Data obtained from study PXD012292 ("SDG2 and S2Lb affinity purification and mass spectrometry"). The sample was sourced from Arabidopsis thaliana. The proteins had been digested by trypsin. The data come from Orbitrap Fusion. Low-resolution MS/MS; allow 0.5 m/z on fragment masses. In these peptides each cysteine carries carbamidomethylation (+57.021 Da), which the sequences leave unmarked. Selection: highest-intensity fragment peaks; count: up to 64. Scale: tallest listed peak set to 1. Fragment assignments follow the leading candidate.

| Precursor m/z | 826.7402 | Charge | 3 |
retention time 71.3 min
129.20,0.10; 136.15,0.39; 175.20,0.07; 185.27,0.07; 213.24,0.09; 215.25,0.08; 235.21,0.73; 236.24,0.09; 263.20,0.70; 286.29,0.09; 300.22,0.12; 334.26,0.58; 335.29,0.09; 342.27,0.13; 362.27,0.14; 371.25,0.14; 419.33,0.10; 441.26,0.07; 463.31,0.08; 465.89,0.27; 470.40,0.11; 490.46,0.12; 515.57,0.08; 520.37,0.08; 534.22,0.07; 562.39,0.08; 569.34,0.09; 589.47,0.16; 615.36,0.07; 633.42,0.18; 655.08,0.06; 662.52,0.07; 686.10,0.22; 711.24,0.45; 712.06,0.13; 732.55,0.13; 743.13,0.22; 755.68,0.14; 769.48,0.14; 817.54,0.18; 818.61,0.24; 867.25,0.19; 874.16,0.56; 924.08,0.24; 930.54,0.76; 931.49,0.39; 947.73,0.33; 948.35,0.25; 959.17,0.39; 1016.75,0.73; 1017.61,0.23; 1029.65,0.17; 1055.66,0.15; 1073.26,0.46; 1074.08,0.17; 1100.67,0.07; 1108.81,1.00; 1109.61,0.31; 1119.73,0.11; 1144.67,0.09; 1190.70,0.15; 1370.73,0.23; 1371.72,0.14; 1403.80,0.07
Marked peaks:
y(3) +TNK 362.27
y(4) +K 490.46
y(5) +V 589.47
y(8) +PED 930.54
y(8)++ 465.89
y(9) +V 1029.65
y(9)++ 515.57
y(10) +D 1144.67
y(12) +PE 1370.73
y(12)++ 686.10
y(13)++ +N 743.13
y(15)++ +FD 874.16
y(17)++ +AV 959.17
y(18)++ +D 1016.75
y(19)++ +L 1073.26
y(20)++ +A 1108.81
b(2) +VY 263.20
b(3) +A 334.26
b(5) +LD 562.39
b(6) +A 633.42
b(7) +V 732.55
y(1)-H2O 129.20
b(6)-H2O 615.36
b(20)-H2O++ 1100.67
a(2) 235.21
immonium Y 136.15
y(8) M+1 931.49
y(12) M+1 1371.72
Peptide matches:
- VYALDAVFDNPEDVPEDVKTNK - 0.99
Molecular formula: C110H168N26O39
Error: +1.0 ppm
Share of listed intensity explained: 64%
Bond coverage: 14 of 21
Residues the ladder does not order: V1-Y2, F8-D9, P11-E12, P15-D17, T20-K22